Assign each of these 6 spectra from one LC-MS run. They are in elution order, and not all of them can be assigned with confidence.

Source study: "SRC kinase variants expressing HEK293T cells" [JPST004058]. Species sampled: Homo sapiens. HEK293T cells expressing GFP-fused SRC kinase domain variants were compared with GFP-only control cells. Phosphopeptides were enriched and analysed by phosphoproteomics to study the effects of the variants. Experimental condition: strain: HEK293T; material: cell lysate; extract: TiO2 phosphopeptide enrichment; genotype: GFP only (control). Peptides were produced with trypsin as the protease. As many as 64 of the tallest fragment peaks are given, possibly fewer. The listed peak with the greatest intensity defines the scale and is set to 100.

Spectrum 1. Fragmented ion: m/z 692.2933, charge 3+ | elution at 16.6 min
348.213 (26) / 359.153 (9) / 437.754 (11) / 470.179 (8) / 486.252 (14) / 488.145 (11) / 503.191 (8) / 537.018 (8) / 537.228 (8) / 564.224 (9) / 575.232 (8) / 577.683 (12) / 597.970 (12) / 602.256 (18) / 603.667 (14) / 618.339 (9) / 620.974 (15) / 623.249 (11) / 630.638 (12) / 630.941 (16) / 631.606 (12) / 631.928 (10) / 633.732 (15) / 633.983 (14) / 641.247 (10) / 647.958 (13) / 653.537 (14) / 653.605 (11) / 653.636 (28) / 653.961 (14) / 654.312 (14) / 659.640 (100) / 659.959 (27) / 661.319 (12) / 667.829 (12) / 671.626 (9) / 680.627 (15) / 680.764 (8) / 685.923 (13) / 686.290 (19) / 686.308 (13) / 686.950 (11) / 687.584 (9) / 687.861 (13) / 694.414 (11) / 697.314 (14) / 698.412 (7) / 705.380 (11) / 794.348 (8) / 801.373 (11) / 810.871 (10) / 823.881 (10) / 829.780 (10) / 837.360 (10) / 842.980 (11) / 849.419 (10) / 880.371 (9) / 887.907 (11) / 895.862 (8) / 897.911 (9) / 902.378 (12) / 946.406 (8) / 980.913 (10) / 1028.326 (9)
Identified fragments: 486.252 = y8^2 | 794.348 = y13^2 | 902.378 = y15^2 | 630.941 = y16^3 | 359.153 = b4 | 575.232 = b6 | 618.339 = y11-H3PO4^2 | 470.179 = b5-H2O | 659.640 = precursor-H3PO4^3 | 686.290 = precursor-H2O^3 | 641.247 = int PQHPT[+79.9663]
What it could be:
#1 SPSSESS[+79.9663]PQHPT[+79.9663]PPARPR (about even, 60%)
Observed mass: 2073.858 Da

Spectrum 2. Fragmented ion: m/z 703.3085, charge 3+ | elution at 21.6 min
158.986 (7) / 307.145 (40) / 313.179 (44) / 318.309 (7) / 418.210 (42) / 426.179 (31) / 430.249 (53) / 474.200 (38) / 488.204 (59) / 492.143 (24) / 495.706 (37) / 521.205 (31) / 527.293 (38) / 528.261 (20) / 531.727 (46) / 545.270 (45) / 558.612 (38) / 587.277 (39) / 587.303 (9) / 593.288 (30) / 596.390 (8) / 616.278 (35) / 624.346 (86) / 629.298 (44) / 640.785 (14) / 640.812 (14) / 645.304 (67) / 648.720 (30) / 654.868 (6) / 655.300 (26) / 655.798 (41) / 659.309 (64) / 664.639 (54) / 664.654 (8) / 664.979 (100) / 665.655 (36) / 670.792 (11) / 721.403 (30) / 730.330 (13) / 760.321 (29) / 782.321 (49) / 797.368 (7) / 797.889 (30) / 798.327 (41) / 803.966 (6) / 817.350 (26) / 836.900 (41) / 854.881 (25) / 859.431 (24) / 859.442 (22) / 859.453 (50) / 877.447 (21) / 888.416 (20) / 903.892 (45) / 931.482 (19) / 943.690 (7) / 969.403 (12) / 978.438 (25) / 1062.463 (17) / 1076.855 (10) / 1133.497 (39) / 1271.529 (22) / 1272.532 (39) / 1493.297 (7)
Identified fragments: 430.249 = y4 | 527.293 = y5 | 624.346 = y6 | 721.403 = y7 | 888.416 = y8 | 854.881 = y17^2 | 730.330 = b8 | 817.350 = b9 | 1062.463 = b12 | 1133.497 = b13 | 877.447 = y9-H3PO4 | 640.812 = y14-H3PO4^2 | 655.300 = b7-H2O
What it could be:
#1 AGSSPC[+57.0215]LGSSSAASS[+79.9663]PPPPASR (highly likely, 85%)
#2 AGSSPC[+57.0215]LGSSSAAS[+79.9663]SPPPPASR (less likely, 5%)
Modified residues: carbamidomethylation on C6 and phosphorylation on S15
Calculated monoisotopic mass: 2106.9041 Da
Precursor mass error: -0.2 ppm
Protein match: Helicase SRCAP (SRCAP, Q6ZRS2)
Position in protein: 260-281
Species: Homo sapiens
Observed mass: 2106.904 Da
Residues whose order the peaks leave open: A1-P5, C6-G8, S10-A12, P19-R22

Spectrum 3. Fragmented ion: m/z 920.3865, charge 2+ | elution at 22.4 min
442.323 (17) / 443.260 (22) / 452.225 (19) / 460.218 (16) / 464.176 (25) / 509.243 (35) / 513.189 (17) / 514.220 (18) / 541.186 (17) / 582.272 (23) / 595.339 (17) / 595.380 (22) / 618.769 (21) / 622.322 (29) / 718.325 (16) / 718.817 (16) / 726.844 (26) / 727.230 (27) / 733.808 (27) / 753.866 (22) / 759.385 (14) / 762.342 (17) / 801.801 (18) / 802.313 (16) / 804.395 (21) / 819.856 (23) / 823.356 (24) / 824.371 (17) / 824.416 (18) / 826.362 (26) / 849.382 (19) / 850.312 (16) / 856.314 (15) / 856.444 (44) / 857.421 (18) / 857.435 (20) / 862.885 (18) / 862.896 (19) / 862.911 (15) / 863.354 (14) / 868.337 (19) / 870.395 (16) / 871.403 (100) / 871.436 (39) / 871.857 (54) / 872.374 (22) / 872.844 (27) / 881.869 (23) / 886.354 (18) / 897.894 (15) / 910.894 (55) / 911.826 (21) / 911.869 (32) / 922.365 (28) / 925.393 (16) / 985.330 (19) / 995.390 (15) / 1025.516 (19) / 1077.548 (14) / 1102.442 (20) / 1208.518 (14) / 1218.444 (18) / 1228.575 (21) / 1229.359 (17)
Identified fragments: 452.225 = y3 | 509.243 = y4 | 622.322 = y5 | 759.385 = y6 | 856.444 = y7 | 1228.575 = y10 | 733.808 = y12^2 | 819.856 = y14^2 | 863.354 = y15^2 | 727.230 = b7 | 1218.444 = b11 | 514.220 = b6-H3PO4 | 886.354 = b9-H3PO4 | 871.403 = precursor-H3PO4^2 | 911.869 = precursor-NH3^2
What it could be:
#1 NSATS[+79.9663]ADEQPHIGNYR (more likely than not, 75%)
#2 NSAT[+79.9663]SADEQPHIGNYR (less likely, 15%)
#3 NS[+79.9663]ATSADEQPHIGNYR (less likely, 5%)
Protein match: Serine/threonine-protein kinase MARK2 (MARK2, Q7KZI7)
Position in protein: 39-54
Species: Homo sapiens
Observed mass: 1838.758 Da

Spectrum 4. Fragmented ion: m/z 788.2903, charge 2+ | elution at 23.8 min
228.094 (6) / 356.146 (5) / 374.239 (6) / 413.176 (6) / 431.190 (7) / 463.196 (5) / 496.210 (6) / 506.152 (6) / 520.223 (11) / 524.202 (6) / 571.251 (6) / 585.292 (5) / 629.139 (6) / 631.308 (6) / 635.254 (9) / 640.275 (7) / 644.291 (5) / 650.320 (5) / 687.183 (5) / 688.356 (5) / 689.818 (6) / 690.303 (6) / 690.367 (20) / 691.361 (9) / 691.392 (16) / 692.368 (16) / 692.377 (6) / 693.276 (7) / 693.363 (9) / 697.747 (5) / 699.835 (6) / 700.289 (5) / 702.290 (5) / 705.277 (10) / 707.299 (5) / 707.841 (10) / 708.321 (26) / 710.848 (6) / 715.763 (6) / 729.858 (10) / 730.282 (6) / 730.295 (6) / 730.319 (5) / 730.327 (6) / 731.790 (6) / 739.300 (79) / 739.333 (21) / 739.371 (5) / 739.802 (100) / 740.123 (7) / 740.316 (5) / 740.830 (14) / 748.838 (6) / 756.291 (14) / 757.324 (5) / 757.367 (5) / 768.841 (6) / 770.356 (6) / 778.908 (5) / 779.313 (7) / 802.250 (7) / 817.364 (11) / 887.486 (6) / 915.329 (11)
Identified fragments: 520.223 = y4 | 635.254 = y5 | 802.250 = y6 | 915.329 = y7 | 817.364 = y7-H3PO4 | 739.300 = precursor-H3PO4^2 | 756.291 = precursor-CH4SO^2 | 739.802 = precursor-H3PO4^2 isotope
What it could be:
#1 M[+15.9949]NDFHIS[+79.9663]DDEEK (highly likely, 90%)
Modified residues: oxidation on M1 and phosphorylation on S7
Calculated monoisotopic mass: 1574.5596 Da
Precursor mass error: +4.1 ppm
Protein match: Microtubule-associated protein 9 (MAP9, Q49MG5)
Position in protein: 73-84
Species: Homo sapiens
Observed mass: 1574.566 Da
Residues whose order the peaks leave open: M1-H5, D9-K12

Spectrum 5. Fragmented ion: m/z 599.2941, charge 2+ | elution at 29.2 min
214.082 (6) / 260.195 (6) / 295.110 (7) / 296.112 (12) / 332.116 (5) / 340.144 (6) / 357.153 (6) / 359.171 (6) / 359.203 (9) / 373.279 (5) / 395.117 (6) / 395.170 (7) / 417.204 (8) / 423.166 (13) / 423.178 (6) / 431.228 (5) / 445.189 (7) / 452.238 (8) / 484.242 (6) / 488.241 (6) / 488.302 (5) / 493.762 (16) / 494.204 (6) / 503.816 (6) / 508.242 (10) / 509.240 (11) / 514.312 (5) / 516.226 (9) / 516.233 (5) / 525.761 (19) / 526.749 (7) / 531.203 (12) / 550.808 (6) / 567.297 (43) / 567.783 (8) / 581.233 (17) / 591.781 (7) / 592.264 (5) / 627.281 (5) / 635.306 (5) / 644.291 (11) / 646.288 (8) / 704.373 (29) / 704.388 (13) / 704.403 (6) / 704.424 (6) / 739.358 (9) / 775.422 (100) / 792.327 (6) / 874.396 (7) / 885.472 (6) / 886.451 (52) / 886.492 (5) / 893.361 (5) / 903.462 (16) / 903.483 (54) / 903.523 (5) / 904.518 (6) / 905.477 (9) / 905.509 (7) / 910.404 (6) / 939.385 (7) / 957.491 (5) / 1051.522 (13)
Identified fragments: 260.195 = y2 | 373.279 = y3 | 488.302 = y4 | 704.388 = y6 | 775.422 = y7 | 903.483 = y8 | 452.238 = y8^2 | 525.761 = y9^2 | 295.110 = b2 | 423.166 = b3 | 494.204 = b4 | 581.233 = b5 | 885.472 = y8-H2O | 886.451 = y8-NH3 | 493.762 = y9-CH4SO^2 | 359.171 = b3-CH4SO | 395.170 = a3 | 445.189 = int SEDL
What it could be:
#1 FM[+15.9949]QASEDLLK (almost certain, 99%)
Modified residues: oxidation on M2
Calculated monoisotopic mass: 1196.5747 Da
Precursor mass error: -0.9 ppm
Observed mass: 1196.574 Da
Residues whose order the peaks leave open: L9-K10

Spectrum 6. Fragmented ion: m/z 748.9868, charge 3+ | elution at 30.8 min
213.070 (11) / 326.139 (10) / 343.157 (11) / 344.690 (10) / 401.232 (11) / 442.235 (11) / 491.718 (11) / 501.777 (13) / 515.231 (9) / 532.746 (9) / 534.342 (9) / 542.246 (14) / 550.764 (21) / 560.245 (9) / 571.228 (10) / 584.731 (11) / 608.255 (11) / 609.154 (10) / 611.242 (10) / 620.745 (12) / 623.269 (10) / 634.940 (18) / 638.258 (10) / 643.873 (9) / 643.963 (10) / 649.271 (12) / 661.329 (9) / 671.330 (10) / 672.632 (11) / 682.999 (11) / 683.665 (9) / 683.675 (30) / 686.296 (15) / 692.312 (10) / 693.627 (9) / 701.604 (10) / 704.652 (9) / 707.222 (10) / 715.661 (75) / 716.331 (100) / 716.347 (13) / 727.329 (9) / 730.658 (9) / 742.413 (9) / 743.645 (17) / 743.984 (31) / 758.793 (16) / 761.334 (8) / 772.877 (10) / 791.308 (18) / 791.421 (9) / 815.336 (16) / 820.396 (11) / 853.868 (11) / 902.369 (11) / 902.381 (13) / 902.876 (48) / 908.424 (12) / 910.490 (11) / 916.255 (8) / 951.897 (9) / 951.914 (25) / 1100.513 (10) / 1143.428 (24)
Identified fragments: 344.690 = y5^2 | 401.232 = y6^2 | 542.246 = y8^2 | 758.793 = y11^2 | 815.336 = y12^2 | 902.369 = y14^2 | 951.897 = y15^2 | 634.940 = y15^3 | 672.632 = y16^3 | 343.157 = b3 | 550.764 = y9-H3PO4^2 | 326.139 = b3-NH3 | 716.331 = precursor-H3PO4^3
What it could be:
#1 DNLVSSIHT[+79.9663]DDS[+79.9663]LEVERR (highly likely, 85%)
Modified residues: phosphorylation on T9 and phosphorylation on S12
Calculated monoisotopic mass: 2243.9461 Da
Precursor mass error: -3.3 ppm
Protein match: Zinc finger MYM-type protein 4 (ZMYM4, Q5VZL5)
Position in protein: 99-116
Species: Homo sapiens
Observed mass: 2243.939 Da
Residues whose order the peaks leave open: D1-N2, H8-D10, D11-S12, E14-R18